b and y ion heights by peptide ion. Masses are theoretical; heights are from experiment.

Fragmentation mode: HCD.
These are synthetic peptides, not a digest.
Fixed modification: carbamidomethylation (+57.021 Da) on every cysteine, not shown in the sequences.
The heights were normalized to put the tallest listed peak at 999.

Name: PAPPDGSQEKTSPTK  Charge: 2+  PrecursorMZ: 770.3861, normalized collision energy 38
147.113 <80> = y1+
169.097 <220> = b2+
248.160 <90> = y2+
345.213 <240> = y3+
432.245 <100> = y4+
531.775 <80> = y10++
533.293 <60> = y5+
589.288 <40> = y11++
622.283 <40> = b7+
637.815 <509> = y12++
661.388 <80> = y6+
686.341 <999> = y13++
790.430 <50> = y7+
1005.521 <40> = y9+
1062.543 <110> = y10+
1177.570 <120> = y11+
1274.622 <270> = y12+
1371.675 <60> = y13+

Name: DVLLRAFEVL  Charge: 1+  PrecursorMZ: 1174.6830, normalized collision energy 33
215.103 <160> = b2+
231.170 <20> = y2+
328.187 <420> = b3+
441.271 <140> = b4+
507.281 <10> = y4+
597.372 <380> = b5+
668.409 <80> = b6+
734.420 <100> = y6+
815.477 <70> = b7+
847.504 <50> = y7+
944.520 <579> = b8+
960.588 <50> = y8+
1043.588 <210> = b9+
1059.656 <999> = y9+

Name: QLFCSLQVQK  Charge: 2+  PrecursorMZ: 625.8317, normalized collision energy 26
147.113 <233> = y1+
242.150 <333> = b2+
275.171 <250> = y2+
374.240 <250> = y3+
389.218 <200> = b3+
431.726 <200> = y7++
502.298 <250> = y4+
505.260 <300> = y8++
549.249 <17> = b4+
561.802 <50> = y9++
615.382 <133> = y5+
636.281 <33> = b5+
702.414 <599> = y6+
749.365 <17> = b6+
862.445 <682> = y7+
976.492 <33> = b8+
1009.514 <999> = y8+
1122.598 <67> = y9+

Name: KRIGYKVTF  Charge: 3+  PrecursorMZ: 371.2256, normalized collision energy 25
166.086 <999> = y1+
267.134 <250> = y2+
309.690 <10> = b5++
373.737 <100> = b6++
423.271 <200> = b7++
473.795 <350> = b8++
492.287 <300> = y8++
494.297 <80> = y4+
618.372 <210> = b5+
657.361 <50> = y5+
714.382 <60> = y6+
746.467 <80> = b6+
827.466 <20> = y7+

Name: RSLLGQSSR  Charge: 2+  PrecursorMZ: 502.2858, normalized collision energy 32
175.119 <999> = y1+
244.140 <120> = b2+
262.151 <70> = y2+
328.198 <30> = b6++
349.183 <70> = y3+
357.224 <140> = b3+
371.714 <20> = b7++
470.309 <400> = b4+
477.242 <80> = y4+
527.330 <210> = b5+
534.263 <410> = y5+
647.347 <280> = y6+
655.389 <420> = b6+
742.421 <220> = b7+
760.431 <310> = y7+
829.453 <370> = b8+
847.463 <819> = y8+

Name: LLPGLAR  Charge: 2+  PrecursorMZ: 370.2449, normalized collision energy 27
175.119 <30> = y1+
227.175 <90> = b2+
246.156 <20> = y2+
257.161 <999> = y5++
359.240 <40> = y3+
416.262 <250> = y4+
513.314 <829> = y5+